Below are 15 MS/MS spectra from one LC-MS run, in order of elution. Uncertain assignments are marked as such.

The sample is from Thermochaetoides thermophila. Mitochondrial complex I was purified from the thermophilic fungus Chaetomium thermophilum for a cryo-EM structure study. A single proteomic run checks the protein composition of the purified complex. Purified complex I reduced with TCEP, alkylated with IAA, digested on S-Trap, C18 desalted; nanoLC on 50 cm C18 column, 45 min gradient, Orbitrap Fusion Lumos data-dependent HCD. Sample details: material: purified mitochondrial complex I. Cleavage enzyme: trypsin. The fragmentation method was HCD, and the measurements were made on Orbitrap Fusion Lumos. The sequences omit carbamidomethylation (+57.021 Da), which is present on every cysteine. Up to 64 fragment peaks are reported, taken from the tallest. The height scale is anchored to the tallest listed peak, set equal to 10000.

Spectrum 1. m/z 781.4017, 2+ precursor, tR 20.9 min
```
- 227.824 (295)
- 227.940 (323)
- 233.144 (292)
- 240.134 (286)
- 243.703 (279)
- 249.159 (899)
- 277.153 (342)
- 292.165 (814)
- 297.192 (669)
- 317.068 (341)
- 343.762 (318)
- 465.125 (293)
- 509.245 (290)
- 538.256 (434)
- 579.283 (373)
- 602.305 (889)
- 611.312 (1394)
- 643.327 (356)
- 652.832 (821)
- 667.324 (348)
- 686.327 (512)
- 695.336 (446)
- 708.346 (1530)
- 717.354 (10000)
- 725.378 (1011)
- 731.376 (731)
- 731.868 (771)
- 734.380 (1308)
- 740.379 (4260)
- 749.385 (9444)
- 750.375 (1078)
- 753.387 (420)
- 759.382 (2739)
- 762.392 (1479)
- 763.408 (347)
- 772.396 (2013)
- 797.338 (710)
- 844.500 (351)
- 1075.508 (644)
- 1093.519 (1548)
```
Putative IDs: unassigned

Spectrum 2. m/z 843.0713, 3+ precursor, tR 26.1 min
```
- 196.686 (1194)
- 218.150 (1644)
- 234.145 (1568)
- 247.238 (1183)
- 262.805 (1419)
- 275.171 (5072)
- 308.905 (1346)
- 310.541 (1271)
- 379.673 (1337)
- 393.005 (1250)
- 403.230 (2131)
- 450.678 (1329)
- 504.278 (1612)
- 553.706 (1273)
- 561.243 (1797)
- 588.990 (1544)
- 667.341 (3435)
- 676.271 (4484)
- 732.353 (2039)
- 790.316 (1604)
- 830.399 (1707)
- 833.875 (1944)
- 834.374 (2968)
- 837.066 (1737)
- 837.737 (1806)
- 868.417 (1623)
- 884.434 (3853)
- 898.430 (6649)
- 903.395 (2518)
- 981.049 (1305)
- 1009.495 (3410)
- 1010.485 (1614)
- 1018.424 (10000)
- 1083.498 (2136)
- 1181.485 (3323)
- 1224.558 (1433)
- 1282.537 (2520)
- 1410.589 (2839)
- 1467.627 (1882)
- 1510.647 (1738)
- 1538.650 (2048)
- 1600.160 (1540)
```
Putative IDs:
* RPVEGDVDGGESARAEGLPGSEQSK (0.60)
* none of these (0.40)
Marked peaks:
* 898.430 = b18++
* 1083.498 = b22++
* 732.353 = y7
* 561.243 = y5-NH3
* 837.066 = p-H2O+++
* 830.399 = y17++
* 868.417 = b8
* 234.145 = y2

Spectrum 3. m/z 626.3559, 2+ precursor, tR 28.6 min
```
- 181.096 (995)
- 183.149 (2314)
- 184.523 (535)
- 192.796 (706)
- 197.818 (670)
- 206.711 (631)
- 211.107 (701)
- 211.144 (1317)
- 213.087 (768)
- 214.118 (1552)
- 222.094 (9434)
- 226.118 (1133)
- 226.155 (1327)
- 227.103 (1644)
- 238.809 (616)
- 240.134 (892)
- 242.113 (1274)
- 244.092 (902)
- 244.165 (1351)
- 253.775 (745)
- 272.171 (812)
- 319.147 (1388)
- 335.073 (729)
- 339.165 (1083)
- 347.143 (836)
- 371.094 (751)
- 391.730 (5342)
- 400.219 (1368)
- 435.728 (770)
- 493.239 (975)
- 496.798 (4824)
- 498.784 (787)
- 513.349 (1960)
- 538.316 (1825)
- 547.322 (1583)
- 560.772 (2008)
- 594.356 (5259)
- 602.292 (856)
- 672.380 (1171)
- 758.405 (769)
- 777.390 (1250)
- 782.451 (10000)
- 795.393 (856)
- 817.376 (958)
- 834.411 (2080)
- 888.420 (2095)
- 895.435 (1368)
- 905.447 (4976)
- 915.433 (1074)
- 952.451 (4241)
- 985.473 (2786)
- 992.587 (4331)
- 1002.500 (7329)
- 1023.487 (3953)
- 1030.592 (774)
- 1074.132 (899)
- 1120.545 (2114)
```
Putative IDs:
* ASTPLPGDKIPR (0.90)
Species: Chaetomium thermophilum
Marked peaks:
* 782.451 = y7
* 391.730 = y7++
* 496.798 = y9++
* 992.587 = y9
* 513.349 = y4
* 538.316 = y10-H2O++
* 547.322 = y10++
* 242.113 = b3-H2O
* 339.165 = b4-H2O
* 272.171 = y2

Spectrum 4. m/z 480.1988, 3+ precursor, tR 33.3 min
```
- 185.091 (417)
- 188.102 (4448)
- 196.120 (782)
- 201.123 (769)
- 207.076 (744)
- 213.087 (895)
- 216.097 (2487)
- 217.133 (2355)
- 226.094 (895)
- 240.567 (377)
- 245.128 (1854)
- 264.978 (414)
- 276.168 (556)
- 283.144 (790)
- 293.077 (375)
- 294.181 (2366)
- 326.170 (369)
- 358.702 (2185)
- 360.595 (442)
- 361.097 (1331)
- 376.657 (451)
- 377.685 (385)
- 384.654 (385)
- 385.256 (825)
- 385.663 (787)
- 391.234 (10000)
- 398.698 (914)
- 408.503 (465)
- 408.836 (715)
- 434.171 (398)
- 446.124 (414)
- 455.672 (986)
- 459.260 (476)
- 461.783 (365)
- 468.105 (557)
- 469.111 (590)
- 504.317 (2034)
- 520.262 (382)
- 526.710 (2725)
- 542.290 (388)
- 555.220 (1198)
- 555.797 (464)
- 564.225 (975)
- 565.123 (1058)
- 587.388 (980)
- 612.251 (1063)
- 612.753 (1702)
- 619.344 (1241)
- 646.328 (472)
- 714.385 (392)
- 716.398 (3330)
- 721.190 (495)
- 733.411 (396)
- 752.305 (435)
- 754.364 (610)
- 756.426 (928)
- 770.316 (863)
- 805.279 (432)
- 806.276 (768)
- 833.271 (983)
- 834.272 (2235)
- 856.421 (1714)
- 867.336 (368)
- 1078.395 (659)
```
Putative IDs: none found

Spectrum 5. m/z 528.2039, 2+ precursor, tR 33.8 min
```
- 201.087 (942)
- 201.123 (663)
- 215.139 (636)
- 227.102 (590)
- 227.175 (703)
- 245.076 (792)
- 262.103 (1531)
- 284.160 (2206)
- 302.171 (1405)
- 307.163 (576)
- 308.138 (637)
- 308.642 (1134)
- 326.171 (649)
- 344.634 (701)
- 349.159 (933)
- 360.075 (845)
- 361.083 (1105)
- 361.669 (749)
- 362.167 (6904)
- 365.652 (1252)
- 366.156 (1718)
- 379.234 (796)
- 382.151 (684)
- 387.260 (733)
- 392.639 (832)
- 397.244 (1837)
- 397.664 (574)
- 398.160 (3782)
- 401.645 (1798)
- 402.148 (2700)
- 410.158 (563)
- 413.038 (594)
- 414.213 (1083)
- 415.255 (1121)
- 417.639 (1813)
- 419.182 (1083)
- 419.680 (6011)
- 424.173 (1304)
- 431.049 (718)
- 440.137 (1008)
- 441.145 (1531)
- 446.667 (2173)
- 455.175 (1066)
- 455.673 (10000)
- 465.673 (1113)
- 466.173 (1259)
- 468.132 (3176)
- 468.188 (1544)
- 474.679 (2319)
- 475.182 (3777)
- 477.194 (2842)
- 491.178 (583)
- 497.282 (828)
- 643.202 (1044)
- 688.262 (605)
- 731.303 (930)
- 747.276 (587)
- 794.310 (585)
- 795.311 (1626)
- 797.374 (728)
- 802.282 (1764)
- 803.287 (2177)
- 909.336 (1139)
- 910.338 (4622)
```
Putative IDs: no reliable match

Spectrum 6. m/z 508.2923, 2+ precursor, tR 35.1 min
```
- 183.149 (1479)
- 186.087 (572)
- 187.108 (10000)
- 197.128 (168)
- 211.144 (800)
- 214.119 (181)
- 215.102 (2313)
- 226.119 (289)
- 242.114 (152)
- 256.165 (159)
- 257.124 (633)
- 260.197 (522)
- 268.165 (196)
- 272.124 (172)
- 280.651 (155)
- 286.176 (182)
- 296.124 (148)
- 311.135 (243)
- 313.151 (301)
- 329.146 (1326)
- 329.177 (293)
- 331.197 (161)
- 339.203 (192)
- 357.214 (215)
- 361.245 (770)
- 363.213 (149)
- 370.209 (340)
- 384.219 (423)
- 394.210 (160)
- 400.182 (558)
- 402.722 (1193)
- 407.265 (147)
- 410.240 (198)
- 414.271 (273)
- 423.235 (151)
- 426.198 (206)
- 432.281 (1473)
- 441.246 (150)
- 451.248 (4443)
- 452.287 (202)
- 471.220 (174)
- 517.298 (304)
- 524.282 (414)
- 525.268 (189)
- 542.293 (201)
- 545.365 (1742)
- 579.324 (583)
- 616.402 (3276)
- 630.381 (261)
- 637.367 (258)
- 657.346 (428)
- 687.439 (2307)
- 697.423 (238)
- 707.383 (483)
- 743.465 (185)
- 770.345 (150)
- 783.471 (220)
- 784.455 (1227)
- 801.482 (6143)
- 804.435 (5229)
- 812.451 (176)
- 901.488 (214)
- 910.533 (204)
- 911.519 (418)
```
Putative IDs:
* LPPQSGLFR at M+1 (0.30)
* none of these (0.70)
Marked peaks:
* 804.435 = y7
* 451.248 = y8++
* 183.149 = a2
* 402.722 = y7++
* 211.144 = b2
* 579.324 = y5
* 707.383 = y6
* 313.151 = internal PQS
* 901.488 = y8
* 394.210 = y7-NH3++
Looks chimeric with: AAELIGEAIK (2+), giving y2 260.197, b3 272.124, y5 517.298, y6 630.381, y7 743.465

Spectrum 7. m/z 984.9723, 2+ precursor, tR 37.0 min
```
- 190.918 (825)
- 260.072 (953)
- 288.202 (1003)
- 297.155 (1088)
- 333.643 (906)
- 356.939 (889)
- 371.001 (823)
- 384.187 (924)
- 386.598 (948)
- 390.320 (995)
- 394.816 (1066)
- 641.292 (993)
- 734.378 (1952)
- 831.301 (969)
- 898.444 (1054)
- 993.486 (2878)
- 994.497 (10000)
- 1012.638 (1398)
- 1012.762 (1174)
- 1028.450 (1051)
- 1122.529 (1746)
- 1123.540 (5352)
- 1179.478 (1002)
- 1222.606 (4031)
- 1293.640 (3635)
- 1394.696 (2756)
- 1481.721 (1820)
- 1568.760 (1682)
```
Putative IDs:
* SRDDTTASHLQNPSQPSK (0.60)
* none of these (0.40)
Marked peaks:
* 1222.606 = y11
* 1293.640 = y12
* 1394.696 = y13

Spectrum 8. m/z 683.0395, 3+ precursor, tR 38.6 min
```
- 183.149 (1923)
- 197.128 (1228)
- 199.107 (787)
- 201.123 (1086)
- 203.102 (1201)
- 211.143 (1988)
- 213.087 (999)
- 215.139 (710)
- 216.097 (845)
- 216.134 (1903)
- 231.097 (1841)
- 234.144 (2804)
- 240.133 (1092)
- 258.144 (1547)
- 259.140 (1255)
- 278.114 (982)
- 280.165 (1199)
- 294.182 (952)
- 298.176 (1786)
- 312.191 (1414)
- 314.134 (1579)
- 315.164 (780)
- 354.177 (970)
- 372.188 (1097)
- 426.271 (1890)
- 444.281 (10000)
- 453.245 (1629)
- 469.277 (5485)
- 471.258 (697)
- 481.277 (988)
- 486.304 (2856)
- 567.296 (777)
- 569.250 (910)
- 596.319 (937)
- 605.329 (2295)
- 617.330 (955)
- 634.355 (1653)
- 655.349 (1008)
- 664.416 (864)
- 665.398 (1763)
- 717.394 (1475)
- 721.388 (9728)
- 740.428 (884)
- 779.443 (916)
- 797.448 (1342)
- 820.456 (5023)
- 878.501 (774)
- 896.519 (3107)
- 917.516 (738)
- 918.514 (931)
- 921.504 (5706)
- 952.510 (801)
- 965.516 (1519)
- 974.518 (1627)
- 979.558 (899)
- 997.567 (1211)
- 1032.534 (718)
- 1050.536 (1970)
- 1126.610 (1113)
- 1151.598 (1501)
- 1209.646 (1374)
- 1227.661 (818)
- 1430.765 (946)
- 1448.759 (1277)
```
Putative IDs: unassigned
A peptide near this m/z would explain some peaks: VGTGGVKPTVTETVSWPLSK (3+), giving y2 234.144, b3 258.144, b4 315.164, b5 372.188, y4 444.281, b6 471.258, y6 717.394, b9 797.448, b10 896.519, b11 997.567, b12 1126.610, b13 1227.661

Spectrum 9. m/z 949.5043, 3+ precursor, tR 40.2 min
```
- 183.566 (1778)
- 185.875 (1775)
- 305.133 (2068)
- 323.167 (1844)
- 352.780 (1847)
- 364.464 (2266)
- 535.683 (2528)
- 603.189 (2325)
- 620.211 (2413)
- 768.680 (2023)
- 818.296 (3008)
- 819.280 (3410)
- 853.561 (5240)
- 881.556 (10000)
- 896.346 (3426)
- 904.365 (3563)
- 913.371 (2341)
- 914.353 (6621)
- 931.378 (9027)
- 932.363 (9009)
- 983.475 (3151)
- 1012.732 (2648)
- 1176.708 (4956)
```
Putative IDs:
* RVLALTGGLPPTPSGQTMVTGQWDVHK (0.60)
* none of these (0.40)
Marked peaks:
* 881.556 = b9
* 853.561 = a9
* 1176.708 = b12
* 983.475 = y18++

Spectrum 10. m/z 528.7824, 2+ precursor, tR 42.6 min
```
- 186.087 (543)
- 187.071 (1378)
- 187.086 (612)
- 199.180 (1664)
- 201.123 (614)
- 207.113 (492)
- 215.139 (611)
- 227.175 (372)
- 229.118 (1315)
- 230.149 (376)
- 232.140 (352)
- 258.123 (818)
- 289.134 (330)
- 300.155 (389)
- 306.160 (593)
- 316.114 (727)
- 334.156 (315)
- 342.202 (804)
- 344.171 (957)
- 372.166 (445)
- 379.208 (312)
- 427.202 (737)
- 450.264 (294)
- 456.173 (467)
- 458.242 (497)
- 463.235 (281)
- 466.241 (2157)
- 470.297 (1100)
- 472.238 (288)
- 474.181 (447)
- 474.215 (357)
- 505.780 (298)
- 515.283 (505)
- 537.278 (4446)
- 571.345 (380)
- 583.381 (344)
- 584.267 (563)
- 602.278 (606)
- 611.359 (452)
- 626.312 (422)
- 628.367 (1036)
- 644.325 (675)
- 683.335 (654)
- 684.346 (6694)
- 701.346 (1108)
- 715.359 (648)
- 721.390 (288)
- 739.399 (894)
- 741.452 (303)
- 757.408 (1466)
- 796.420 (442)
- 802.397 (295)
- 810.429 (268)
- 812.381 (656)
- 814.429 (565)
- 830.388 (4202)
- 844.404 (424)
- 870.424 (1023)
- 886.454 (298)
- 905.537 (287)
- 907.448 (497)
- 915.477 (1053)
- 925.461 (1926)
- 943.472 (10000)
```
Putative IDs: no peptide assigned
A peptide near this m/z would explain some peaks: GGAWFASFGR (2+), giving b3 186.087, y2 232.140, b4 372.166, y3 379.208, y4 466.241, y5 537.278, y6 684.346, y7 870.424

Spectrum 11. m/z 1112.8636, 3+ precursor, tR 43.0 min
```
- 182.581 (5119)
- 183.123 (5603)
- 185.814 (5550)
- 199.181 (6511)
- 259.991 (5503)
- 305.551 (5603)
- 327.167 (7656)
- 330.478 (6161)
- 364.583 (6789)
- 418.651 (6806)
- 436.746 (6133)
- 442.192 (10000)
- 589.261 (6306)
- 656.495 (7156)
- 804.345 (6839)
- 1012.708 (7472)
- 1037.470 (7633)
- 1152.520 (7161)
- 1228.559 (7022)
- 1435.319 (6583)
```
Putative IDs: no confident match

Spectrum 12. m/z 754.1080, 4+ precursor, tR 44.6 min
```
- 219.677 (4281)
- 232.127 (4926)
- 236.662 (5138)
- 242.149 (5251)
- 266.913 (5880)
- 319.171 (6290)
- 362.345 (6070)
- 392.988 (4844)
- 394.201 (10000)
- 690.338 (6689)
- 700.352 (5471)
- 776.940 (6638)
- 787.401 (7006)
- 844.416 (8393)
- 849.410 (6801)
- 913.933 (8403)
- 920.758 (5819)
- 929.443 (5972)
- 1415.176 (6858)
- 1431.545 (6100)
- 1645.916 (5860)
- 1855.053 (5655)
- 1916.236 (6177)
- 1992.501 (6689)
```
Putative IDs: no reliable match

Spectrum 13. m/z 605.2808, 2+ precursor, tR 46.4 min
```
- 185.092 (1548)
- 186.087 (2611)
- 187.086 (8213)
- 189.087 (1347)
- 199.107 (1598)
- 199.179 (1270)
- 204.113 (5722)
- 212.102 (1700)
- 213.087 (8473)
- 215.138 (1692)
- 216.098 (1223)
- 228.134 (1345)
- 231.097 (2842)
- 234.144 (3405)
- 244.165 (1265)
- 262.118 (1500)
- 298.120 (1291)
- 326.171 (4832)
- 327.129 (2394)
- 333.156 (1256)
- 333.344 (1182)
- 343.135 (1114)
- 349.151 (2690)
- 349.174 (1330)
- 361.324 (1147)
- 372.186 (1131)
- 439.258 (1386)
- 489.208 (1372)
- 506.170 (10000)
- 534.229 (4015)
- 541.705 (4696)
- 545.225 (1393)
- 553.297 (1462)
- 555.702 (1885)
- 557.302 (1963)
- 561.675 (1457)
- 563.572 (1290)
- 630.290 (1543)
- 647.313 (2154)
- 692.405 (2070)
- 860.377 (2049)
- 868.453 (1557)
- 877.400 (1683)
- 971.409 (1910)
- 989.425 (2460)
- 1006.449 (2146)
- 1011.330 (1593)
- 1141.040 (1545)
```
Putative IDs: no confident match

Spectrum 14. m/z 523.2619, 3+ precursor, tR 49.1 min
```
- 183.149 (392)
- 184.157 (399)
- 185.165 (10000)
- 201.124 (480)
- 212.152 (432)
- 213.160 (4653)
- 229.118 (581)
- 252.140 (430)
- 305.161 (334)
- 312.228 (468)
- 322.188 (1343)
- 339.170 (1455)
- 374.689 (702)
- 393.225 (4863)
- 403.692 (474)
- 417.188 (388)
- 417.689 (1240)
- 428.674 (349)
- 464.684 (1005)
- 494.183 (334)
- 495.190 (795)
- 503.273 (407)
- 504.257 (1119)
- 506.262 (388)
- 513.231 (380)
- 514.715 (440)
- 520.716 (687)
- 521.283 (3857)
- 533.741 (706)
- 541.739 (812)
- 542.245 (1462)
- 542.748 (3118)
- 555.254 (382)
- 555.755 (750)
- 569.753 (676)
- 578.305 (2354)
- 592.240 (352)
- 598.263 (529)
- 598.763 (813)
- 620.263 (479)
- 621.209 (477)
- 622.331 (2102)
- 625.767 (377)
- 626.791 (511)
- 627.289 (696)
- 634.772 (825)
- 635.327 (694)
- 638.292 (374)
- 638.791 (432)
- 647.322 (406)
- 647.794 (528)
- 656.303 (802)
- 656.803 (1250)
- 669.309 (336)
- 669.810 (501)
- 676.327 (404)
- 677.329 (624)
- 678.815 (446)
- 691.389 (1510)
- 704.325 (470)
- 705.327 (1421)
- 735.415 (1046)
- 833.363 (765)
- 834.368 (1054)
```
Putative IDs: unassigned

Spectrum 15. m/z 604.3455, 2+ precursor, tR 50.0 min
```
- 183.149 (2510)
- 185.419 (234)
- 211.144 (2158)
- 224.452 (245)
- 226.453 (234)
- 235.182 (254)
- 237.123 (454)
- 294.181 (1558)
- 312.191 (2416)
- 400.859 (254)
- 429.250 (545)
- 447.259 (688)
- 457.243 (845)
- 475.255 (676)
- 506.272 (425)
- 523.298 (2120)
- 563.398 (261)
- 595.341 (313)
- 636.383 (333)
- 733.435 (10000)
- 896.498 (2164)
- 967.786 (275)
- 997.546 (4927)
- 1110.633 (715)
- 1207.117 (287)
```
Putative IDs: no peptide assigned